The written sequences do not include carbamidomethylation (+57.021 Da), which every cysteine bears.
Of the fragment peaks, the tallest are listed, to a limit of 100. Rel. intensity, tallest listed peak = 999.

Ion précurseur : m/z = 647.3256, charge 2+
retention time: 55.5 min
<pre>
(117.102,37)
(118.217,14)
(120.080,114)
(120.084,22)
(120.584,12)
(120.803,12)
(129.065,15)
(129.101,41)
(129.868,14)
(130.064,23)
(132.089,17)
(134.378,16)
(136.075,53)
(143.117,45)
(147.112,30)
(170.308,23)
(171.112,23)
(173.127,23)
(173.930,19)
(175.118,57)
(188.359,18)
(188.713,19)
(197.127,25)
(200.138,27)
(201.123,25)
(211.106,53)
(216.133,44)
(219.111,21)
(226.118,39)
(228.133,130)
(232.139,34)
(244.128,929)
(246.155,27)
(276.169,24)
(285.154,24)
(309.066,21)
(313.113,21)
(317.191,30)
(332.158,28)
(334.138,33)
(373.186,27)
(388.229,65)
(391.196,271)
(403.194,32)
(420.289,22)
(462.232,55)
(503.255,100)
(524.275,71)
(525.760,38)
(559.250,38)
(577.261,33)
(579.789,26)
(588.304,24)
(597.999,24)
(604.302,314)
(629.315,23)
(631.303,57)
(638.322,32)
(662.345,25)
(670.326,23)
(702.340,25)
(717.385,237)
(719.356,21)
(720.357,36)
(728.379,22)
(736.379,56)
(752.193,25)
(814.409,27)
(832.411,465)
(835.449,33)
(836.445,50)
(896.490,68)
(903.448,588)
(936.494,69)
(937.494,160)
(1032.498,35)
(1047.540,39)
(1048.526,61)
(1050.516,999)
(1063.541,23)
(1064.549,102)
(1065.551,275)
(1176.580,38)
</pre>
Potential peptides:
1) SK(+27.99)FADLTDAAAR: fairly high
Modified residues: formylation on K2 | Molecular formula: C55H88N16O20 | Calculated mass: 1292.6361 Da | Mass error: +0.4 ppm | Share of listed intensity explained: 67% | Source protein: Glial fibrillary acidic protein (GFAP, P14136) | Location: 259-270 | Protein's organism: Homo sapiens | Observed mass: 1292.637 Da | Order taken from the database: S1-K2
Matched peaks: 120.080 -> F immonium, 175.118 -> y1, 216.133 -> a2, 219.111 -> internal FA, 226.118 -> b2-H2O, 244.128 -> b2, 246.155 -> y2, 317.191 -> y3, 334.138 -> internal FAD, 373.186 -> b3-H2O, 388.229 -> y4, 391.196 -> b3, 462.232 -> b4, 503.255 -> y5, 525.760 -> y10++, 559.250 -> b5-H2O, 577.261 -> b5, 604.302 -> y6, 638.322 -> p-H2O++, 717.385 -> y7, 814.409 -> y8-H2O, 832.411 -> y8, 903.448 -> y9, 1032.498 -> y10-H2O, 1050.516 -> y10

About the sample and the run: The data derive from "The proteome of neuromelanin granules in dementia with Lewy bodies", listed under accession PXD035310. Sample origin: Homo sapiens. The protein sample was treated with trypsin for digestion. Spectra from Orbitrap Fusion Lumos, fragmentation method HCD.